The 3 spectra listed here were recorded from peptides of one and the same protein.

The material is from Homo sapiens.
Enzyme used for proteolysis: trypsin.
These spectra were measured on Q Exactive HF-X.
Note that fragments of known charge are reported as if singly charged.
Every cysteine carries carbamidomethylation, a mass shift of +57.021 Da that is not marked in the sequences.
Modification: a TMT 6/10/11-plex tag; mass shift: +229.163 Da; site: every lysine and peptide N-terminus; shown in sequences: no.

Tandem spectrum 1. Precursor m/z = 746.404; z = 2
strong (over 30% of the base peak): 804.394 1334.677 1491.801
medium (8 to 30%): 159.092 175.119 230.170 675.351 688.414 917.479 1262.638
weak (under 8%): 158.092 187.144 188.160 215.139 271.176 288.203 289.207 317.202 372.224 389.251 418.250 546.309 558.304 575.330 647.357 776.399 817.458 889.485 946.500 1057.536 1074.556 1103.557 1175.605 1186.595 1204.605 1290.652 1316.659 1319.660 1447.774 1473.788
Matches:
1) STQEEIWTLR	high, 99%
Peak assignments: {"1491.801": "p", "804.394": "b5", "175.119": "y1", "230.170": "tag ion", "917.479": "b6", "159.092": "W immonium", "675.351": "b4", "688.414": "y5", "317.202": "b1", "1175.605": "y9", "1103.557": "b7", "817.458": "y6", "546.309": "b3", "776.399": "a5", "1074.556": "y8", "389.251": "y3", "271.176": "y2-NH3", "289.207": "a1", "575.330": "y4", "158.092": "y1-NH3", "889.485": "a6", "418.250": "b2", "1057.536": "y8-NH3", "288.203": "y2", "187.144": "int(TL-CO)", "1186.595": "b8-H2O", "946.500": "y7", "215.139": "int(TL)", "1204.605": "b8", "647.357": "a4", "372.224": "y3-NH3", "558.304": "y4-NH3"}

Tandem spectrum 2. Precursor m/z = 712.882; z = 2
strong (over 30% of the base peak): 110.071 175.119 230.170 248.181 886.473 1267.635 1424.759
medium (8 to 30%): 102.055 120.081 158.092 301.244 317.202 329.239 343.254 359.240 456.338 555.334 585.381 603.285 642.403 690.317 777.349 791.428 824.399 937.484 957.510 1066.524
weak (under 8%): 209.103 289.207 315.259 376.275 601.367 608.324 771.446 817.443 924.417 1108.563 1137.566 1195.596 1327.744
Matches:
1) SYQSELEALR	high, 99%
Peak assignments: {"1424.759": "p", "230.170": "tag ion", "175.119": "y1", "824.399": "b5", "359.240": "y3", "1066.524": "b7", "102.055": "E immonium", "158.092": "y1-NH3", "317.202": "b1", "937.484": "b6", "1137.566": "b8", "1108.563": "y9", "601.367": "y5", "608.324": "b3", "289.207": "a1", "817.443": "y7"}

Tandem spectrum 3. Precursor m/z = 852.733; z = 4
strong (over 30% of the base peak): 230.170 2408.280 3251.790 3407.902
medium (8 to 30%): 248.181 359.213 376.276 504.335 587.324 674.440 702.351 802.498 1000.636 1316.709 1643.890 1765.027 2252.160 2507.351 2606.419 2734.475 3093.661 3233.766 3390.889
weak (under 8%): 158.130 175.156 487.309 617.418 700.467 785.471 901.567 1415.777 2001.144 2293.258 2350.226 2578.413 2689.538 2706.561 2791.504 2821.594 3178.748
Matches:
1) ELDDQEKVLDKYEDVVQGLQK	high, 99%
Peak assignments: {"3407.902": "p", "2408.280": "b14", "230.170": "tag ion", "376.276": "y1", "674.440": "y4", "2507.351": "b15", "1643.890": "b10", "702.351": "b4", "2606.419": "b16", "504.335": "y2", "802.498": "y5", "587.324": "b3", "1765.027": "y11", "2734.475": "b17", "1316.709": "b7", "359.213": "b1", "1000.636": "y7", "2791.504": "b18", "901.567": "y6", "2706.561": "y17", "2293.258": "b13", "2821.594": "y18", "785.471": "y5-NH3", "1415.777": "b8", "617.418": "y3", "2689.538": "y17-NH3", "487.309": "y2-NH3", "2578.413": "a16", "2001.144": "b11"}

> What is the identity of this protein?
Periplakin (PPL, O60437).